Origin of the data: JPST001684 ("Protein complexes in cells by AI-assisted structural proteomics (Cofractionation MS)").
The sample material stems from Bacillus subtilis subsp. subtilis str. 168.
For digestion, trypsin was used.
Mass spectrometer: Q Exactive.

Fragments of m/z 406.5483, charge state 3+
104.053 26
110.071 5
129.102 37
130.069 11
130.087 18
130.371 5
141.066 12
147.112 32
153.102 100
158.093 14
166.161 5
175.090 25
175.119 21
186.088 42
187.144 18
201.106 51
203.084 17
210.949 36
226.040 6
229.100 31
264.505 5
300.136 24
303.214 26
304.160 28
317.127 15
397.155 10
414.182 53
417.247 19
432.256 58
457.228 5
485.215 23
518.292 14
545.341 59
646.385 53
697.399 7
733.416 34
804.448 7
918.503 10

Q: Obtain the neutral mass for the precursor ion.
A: The neutral mass is 1216.623 Da, from (m/z − 1.00728) × 3.

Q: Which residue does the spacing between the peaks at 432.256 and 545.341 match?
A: The match is leucine or isoleucine (L/I): gap 113.085, residue mass 113.084.

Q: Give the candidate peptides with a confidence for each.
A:
1) PMANASTIERK, probability 99%

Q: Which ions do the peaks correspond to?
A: 147.112 y1; 303.214 y2; 432.256 y3; 545.341 y4; 646.385 y5; 733.416 y6; 804.448 y7; 918.503 y8; 229.100 b2; 300.136 b3; 414.182 b4; 485.215 b5; 129.102 y1-H2O; 130.087 y1-NH3; 397.155 b4-NH3; 201.106 a2; 158.093 internal AN-CO; 175.090 internal MA-CO; 186.088 internal AN; 203.084 internal MA; 317.127 internal MAN; 104.053 M immonium

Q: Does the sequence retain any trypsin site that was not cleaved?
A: The chain stayed uncut after R10, which makes 1.